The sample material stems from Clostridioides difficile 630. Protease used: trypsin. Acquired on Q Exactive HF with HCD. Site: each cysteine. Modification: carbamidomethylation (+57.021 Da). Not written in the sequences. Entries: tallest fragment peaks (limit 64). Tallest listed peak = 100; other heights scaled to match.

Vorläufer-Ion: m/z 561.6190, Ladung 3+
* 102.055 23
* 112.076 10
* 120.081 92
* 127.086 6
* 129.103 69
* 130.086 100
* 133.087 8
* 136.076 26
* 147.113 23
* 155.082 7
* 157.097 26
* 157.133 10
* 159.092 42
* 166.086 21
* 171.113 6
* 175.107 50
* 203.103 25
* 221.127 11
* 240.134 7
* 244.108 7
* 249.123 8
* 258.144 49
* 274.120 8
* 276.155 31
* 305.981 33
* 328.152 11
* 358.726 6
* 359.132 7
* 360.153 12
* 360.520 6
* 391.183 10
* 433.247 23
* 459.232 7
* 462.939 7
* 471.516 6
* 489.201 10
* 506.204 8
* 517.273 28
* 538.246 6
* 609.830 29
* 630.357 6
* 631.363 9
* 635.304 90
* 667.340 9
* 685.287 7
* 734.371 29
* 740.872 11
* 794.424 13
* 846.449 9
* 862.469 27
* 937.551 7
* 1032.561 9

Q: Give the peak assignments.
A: y1-NH3 (130.086); F immonium (120.081); y5 (635.304); y1-H2O (129.103); a2 (175.107); y2-H2O (258.144); W immonium (159.092); y2 (276.155); y10²⁺ (609.830); y6 (734.371); y7 (862.469); b2 (203.103); E immonium (102.055); y1 (147.113); internal PFD (360.153); internal TF-CO (221.127); y12²⁺ (740.872); y3 (391.183); internal PFDE (489.201); y11²⁺ (667.340); y9 (1032.561); internal TF (249.123); internal FDWG (506.204); internal WG (244.108); y4 (538.246); internal GI (171.113)

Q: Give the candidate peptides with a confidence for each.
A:
* TTFDWGIKVPFDEK (99%)